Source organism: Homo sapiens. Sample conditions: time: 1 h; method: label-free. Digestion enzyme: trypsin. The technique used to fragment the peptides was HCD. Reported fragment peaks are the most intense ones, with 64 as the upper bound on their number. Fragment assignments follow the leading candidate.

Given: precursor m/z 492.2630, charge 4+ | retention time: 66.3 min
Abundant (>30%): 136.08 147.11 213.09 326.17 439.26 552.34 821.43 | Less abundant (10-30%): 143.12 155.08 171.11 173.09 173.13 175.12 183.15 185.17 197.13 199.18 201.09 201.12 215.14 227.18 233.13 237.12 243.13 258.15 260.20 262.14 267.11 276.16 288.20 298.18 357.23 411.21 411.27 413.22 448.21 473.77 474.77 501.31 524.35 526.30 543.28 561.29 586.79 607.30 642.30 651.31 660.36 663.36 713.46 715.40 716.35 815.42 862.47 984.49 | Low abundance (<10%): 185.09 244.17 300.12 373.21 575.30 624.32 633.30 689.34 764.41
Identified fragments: 147.11 [y1 +K], 276.16 [y2 +E], 413.22 [y3 +H], 526.30 [y4 +I], 663.36 [y5 +H], 764.41 [y6 +T], 821.43 [y7 +G], 984.49 [y8 +Y], 543.28 [y9²⁺ +T], 586.79 [y10²⁺ +S], 651.31 [y11²⁺ +E], 213.09 [b2 +PD], 326.17 [b3 +I], 439.26 [b4 +L], 552.34 [b5 +I], 258.15 [y2-H2O], 642.30 [y11-H2O²⁺], 185.09 [a2], 298.18 [a3], 524.35 [a5], 199.18 [int. IL-CO], 215.14 [int. IE-CO], 227.18 [int. IL], 243.13 [int. IE], 267.11 [int. HE], 136.08 [imm. Y]
Proposed peptide: PDILIIESTYGTHIHEK (almost certain)
Chemical formula: C89H140N22O28
Share of listed intensity explained: 55%
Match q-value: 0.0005
Protein match: Cleavage and polyadenylation specificity factor subunit 3 (CPSF3, Q9UKF6)
Observed mass: 1965.023 Da
Stretches of unproven order: P1-D2